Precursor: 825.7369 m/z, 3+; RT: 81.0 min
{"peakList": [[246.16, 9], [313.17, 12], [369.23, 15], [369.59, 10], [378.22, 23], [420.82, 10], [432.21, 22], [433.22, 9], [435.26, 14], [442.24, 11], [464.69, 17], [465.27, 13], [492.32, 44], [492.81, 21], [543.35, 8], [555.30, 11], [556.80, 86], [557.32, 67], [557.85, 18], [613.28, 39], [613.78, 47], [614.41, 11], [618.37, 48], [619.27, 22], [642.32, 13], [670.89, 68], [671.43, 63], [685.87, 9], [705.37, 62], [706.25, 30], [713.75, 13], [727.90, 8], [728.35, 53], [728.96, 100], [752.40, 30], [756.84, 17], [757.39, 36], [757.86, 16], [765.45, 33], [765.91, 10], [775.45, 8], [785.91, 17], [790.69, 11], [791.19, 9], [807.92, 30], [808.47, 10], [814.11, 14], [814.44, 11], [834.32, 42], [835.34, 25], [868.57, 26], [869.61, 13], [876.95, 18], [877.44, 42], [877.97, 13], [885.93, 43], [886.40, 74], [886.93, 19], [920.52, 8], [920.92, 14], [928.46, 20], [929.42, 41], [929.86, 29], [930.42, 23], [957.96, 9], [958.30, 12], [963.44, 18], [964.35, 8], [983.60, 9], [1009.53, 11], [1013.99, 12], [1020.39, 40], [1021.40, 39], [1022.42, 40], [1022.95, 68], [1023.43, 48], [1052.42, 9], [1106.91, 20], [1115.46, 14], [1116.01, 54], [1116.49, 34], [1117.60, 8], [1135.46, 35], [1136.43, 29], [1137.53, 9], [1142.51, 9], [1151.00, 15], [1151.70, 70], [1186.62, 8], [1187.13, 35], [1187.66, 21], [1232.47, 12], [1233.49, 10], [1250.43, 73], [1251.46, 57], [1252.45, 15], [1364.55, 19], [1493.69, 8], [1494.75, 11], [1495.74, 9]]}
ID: [+304.2071]-HLSLIDELDDGEESGEWAR, 99%
Modifications: a TMTpro tag on the N-terminus
Calculated monoisotopic mass: 2474.1886 Da
Error: +0.1 ppm
Share of listed intensity explained: 50%
From protein: Uncharacterized protein (KY5_7844c, A0A291QMT0)
Protein's organism: Streptomyces formicae
Residues whose order the peaks leave open: none
Peak annotations: 246.16 -> y2 | 378.22 -> b4^2 | 432.21 -> y3 | 442.24 -> b1 | 492.32 -> b6^2 | 555.30 -> b2 | 556.80 -> b7^2 | 613.78 -> b8^2 | 618.37 -> y5 | 619.27 -> y5+i | 642.32 -> b3 | 670.89 -> b9^2 | 705.37 -> y6 | 706.25 -> y6+i | 728.35 -> b10^2 | 757.39 -> b11^2 | 834.32 -> y7 | 835.34 -> y7+i | 868.57 -> b5 | 869.61 -> b5+i | 876.95 -> b13-H2O^2 | 886.40 -> b13^2 | 920.52 -> b14-H2O^2 | 929.42 -> b14^2 | 957.96 -> b15^2 | 963.44 -> y8 | 964.35 -> y8+i | 983.60 -> b6 | 1020.39 -> y9 | 1022.95 -> b16^2 | 1116.01 -> b17^2 | 1135.46 -> y10 | 1136.43 -> y10+i | 1151.00 -> b18^2 | 1232.47 -> y11-H2O | 1233.49 -> y11-H2O+i | 1250.43 -> y11 | 1251.46 -> y11+i | 1494.75 -> b11-H2O | 1495.74 -> b11-H2O+i

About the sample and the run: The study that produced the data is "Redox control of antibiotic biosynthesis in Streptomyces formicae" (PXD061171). The biological material was derived from Streptomyces formicae. Recorded for this sample: material: whole-cell biomass; medium: SFM agar; time: 5 days growth. The digest was prepared with trypsin. Measured on Orbitrap Eclipse (CID). MS2 resolution: low (0.5 m/z tolerance).